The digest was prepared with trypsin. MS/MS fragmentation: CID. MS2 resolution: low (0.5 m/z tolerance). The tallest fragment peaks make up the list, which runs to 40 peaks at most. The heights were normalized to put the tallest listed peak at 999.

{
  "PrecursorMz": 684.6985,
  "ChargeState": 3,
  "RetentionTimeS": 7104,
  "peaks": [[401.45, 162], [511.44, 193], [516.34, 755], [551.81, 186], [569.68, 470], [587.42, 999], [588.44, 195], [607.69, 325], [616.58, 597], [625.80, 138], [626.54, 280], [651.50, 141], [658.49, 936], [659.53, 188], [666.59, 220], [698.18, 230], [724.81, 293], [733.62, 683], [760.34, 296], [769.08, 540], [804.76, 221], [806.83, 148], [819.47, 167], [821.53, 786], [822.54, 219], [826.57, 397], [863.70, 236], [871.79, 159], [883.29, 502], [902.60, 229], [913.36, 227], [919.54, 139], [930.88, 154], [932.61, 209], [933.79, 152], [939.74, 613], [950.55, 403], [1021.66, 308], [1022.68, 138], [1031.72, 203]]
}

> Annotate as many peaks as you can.
y4	516.34
y5	587.42
y6	658.49
y7	821.53
y8	950.55
y9	1021.66
y9^2+	511.44
y16^2+	913.36
b7	819.47
b8	932.61
b9	1031.72
b11^2+	616.58
b12^2+	698.18
b13^2+	733.62
b14^2+	769.08
b15^2+	826.57
b16^2+	883.29
b17^2+	939.74
y3 or b7-H2O^2+	401.45
b10^2+ or y10-H2O^2+	551.81
y5 13C	588.44
y6 13C	659.53
y7 13C	822.54
b8 13C	933.79
y9 13C	1022.68

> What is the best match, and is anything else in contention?
1. KVFDNSQLVAEYAADIIR [near certain]

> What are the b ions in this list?
b7, b8, b9, b11, b12, b13, b14, b15, b16 and b17.